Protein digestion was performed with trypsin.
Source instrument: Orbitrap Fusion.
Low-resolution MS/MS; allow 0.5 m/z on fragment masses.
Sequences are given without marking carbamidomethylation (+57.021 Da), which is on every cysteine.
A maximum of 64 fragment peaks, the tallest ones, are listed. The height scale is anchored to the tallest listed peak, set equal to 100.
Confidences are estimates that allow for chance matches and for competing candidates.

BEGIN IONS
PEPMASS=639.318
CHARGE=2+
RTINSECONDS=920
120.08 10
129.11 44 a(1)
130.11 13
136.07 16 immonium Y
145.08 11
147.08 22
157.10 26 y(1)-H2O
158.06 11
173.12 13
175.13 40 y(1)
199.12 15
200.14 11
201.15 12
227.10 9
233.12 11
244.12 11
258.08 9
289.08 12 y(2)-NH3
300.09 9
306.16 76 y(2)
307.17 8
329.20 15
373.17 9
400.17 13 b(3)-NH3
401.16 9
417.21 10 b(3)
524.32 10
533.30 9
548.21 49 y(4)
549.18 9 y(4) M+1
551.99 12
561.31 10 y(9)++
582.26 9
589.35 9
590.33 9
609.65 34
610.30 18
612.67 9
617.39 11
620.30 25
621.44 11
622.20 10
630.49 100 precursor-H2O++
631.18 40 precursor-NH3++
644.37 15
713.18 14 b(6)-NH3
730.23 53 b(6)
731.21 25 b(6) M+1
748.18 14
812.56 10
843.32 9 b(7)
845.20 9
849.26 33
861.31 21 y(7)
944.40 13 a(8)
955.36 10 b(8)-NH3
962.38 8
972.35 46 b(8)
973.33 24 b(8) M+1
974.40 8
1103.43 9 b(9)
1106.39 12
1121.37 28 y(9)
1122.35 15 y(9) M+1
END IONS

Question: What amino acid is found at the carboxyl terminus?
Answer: Residue: arginine (R).

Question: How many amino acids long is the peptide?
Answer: Its length is 10 residues.

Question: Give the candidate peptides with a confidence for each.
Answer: RPYPTDIEMR
Estimated confidence: very strong

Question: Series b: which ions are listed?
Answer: b3, b6, b7, b8 and b9.

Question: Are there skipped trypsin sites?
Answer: No missed sites.